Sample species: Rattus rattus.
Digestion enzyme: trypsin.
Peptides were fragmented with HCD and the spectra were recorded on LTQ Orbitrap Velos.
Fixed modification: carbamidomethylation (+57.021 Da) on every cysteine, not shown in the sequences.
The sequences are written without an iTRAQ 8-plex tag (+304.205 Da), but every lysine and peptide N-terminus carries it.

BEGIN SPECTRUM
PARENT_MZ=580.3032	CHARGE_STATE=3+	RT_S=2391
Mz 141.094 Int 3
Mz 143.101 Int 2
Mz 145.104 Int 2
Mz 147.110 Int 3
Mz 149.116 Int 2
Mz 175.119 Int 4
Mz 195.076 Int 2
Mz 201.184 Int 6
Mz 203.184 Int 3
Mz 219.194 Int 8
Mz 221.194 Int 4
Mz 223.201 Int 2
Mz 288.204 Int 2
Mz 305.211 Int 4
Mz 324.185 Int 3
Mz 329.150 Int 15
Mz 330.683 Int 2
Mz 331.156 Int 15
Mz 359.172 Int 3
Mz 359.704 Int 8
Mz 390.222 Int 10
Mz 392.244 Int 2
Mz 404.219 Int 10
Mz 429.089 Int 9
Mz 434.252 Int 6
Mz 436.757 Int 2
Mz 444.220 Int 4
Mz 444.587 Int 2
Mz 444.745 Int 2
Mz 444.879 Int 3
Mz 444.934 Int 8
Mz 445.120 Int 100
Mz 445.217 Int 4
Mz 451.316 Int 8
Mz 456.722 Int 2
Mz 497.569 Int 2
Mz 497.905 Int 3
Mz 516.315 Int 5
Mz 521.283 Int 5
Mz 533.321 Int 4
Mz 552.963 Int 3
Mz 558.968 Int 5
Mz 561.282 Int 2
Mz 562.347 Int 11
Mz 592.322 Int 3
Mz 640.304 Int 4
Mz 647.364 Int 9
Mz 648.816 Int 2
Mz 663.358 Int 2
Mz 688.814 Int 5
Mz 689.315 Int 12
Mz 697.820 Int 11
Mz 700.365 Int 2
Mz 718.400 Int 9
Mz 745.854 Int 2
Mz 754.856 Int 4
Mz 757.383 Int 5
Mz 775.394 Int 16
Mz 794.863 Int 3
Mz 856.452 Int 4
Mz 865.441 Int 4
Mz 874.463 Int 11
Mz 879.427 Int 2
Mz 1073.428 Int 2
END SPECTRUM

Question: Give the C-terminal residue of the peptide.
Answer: R, arginine.

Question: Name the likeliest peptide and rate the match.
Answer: {"EVNAM[Oxidation]VGSDVELR": 0.99}

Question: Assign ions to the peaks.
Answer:
| m/z | ion |
|---|---|
| 175.119 | y1 +R |
| 288.204 | y2 +L |
| 516.315 | y4 +VE |
| 775.394 | y7 +GSD |
| 874.463 | y8 +V |
| 434.252 | b1 +E |
| 533.321 | b2 +V |
| 647.364 | b3 +N |
| 718.400 | b4 +A |
| 865.441 | b5 +M[Oxidation] |
| 700.365 | y6-H2O |
| 757.383 | y7-H2O |
| 856.452 | y8-H2O |
| 558.968 | parent-CH4SO^3 |
| 305.211 | intact tag |

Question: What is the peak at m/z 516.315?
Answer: The signal at m/z 516.315 corresponds to y4, namely the last 4 residues (VELR), charge 1+.

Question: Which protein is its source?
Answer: Inducible T-cell co-stimulator ligand (Icoslg, F1LVL2, Rattus norvegicus), residues 27 to 39 (not unique: other genes encoding it, 1).

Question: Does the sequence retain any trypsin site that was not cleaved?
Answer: None present.